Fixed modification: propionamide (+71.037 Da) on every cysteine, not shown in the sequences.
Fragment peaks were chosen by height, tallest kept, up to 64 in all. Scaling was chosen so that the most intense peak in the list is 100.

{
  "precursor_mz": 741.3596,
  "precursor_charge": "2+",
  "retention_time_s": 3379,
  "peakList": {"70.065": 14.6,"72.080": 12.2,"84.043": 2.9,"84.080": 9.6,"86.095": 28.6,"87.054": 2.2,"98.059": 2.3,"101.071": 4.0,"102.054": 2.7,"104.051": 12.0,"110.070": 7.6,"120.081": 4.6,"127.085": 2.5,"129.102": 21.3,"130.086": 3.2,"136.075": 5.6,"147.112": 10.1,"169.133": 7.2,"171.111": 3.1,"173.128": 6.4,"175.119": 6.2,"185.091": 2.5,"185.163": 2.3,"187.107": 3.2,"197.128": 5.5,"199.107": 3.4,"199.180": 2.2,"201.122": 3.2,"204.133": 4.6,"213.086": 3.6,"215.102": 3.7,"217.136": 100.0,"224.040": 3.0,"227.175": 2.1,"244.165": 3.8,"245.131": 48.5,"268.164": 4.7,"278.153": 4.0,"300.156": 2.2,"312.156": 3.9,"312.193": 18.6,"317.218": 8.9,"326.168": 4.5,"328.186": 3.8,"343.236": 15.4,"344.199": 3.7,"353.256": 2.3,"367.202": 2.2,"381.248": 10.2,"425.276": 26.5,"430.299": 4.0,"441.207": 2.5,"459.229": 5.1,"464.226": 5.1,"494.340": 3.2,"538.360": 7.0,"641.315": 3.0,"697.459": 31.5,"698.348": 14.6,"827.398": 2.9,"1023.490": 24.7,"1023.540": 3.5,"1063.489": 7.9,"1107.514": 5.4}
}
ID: MIVDPVEPHGEMK
Match probability: 99%
Alternative assignments: -
Mods: none; Monoisotopic mass: 1480.7054 Da; Error: -0.5 ppm; Backbone bonds with an ion: 5 of 12; Observed mass: 1480.705 Da; Residues whose order the peaks leave open: M1-I2, P5-E11
Labelled peaks:
147.112 → y1
278.153 → y2
1023.490 → y9
245.131 → b2
344.199 → b3
459.229 → b4
129.102 → y1-H2O
130.086 → y1-NH3
217.136 → a2
169.133 → internal PV-CO
185.091 → internal DP-CO
187.107 → internal VD-CO
197.128 → internal PV
213.086 → internal DP
215.102 → internal VD
312.156 → internal VDP
326.168 → internal PVE
328.186 → internal IVD
70.065 → imm P
72.080 → imm V
84.043 → imm E-H2O
84.080 → imm K-NH3
86.095 → imm L/I
102.054 → imm E
104.051 → imm M
110.070 → imm H

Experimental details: The sample comes from Homo sapiens. Sample details: strain: SH-SY5Y; material: cell lysate tryptic digest (pooled, untreated cells); treatment: none (unconverted control digest); dose: none. The peptides result from digestion with trypsin. Data acquired on Q Exactive.